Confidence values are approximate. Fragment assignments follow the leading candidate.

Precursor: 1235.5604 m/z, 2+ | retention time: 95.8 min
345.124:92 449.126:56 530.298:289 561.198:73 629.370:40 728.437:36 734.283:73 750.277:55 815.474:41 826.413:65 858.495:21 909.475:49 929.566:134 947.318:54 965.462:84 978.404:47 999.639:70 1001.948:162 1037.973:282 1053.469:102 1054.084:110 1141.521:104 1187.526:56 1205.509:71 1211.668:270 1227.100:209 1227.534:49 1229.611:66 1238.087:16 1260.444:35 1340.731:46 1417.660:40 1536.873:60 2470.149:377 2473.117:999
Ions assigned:
530.298	y4
629.370	y5 +V
728.437	y6 +V
815.474	y7 +S
1211.668	y11
1340.731	y12 +E
561.198	b5-H2O
Possible identities:
1. (ac)-M(ox)NSSTSTM(ox)SEEPDALSVVNQLR (prob. 0.90)
Mods: acetylation on the N-terminus, oxidation on M1 and oxidation on M8
Mass error: +2.6 ppm
Intensity explained: 18%
Bond coverage: 6 of 21
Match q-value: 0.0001
Order not shown by the fragments: M1-E10, P12-L15, N19-R22

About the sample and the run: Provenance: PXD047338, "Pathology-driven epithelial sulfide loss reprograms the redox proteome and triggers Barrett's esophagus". The sample material stems from Homo sapiens. The sample: material: esophageal biopsy. Digestion of the proteins employed trypsin. Acquisition was done on timsTOF Pro 2.